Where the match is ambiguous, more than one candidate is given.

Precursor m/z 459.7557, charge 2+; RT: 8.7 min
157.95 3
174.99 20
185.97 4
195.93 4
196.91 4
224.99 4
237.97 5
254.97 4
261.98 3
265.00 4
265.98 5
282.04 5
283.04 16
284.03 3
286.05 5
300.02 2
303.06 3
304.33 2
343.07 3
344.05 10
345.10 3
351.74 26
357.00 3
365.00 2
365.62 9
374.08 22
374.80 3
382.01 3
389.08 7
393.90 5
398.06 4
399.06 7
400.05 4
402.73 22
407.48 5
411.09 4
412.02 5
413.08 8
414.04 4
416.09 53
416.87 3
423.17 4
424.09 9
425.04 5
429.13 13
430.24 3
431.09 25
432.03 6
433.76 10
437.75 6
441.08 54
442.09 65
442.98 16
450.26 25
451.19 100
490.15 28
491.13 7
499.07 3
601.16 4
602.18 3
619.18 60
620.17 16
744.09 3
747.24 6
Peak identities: 174.99 is y1, 389.08 is y3, 490.15 is y4, 619.18 is y5, 747.24 is y6, 374.08 is y6 2+, 402.73 is y7 2+, 300.02 is b3, 429.13 is b4, 157.95 is y1-NH3, 601.16 is y5-H2O, 282.04 is b3-H2O, 283.04 is b3-NH3, 411.09 is b4-H2O, 412.02 is b4-NH3, 430.24 is b4 M+1, 491.13 is y4 M+1, 620.17 is y5 M+1
Peptide call: NGKETTLR [0.99]
Mods: none; Elemental formula: C37H67N13O14; Precursor mass error: +4.1 ppm; Explained intensity: 31%; Backbone bonds with an ion: 6 of 7; Protein's organism: Escherichia coli; Order taken from the database: T6-L7

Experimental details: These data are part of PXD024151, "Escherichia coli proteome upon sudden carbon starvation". Biological source: Escherichia coli. The study compares the proteome of Escherichia coli in exponential growth in LB with cells that were suddenly shifted to carbon-free M9 salts for 4 hours. Each condition has two biological replicates, analysed label-free. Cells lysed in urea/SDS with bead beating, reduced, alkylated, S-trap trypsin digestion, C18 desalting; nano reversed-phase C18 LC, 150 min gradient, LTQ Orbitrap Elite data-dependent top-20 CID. Sample conditions: material: cells. Peptides were produced with trypsin as the protease. Spectra from LTQ Orbitrap Elite, fragmentation method CID. Fragments were measured at unit resolution, so match them within 0.5 m/z.